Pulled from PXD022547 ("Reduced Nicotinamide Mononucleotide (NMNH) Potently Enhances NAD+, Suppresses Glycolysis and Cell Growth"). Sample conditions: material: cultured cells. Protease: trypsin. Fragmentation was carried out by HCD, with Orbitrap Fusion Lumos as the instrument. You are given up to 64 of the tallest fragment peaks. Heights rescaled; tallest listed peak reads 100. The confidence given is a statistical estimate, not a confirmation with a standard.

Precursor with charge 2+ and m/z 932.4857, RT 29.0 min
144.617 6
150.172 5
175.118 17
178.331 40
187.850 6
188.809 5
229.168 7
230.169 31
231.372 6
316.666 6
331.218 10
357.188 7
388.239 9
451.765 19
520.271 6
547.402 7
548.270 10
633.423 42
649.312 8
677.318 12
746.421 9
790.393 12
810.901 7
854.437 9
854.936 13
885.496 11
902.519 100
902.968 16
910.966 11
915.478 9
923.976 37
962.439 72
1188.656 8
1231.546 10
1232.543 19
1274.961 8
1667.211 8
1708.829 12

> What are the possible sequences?
[TMT6plex]-TGC[Carbamidomethyl]ELGDGPDTK[TMT6plex]R
Confidence: confident
Next best: none found

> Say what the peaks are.
902.519 -> y6, 962.439 -> b7, 633.423 -> y3, 923.976 -> prec-NH3 2+, 230.169 -> cleaved tag, 451.765 -> y6 2+, 175.118 -> y1, 790.393 -> b5, 677.318 -> b4, 885.496 -> y6-NH3, 331.218 -> b1, 548.270 -> b3, 1231.546 -> b10, 388.239 -> b2, 649.312 -> a4, 520.271 -> a3

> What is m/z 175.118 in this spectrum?
The ion observed at m/z 175.118 is y1. It represents the last residue (R), charge 1+.

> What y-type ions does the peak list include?
y1, y3 and y6.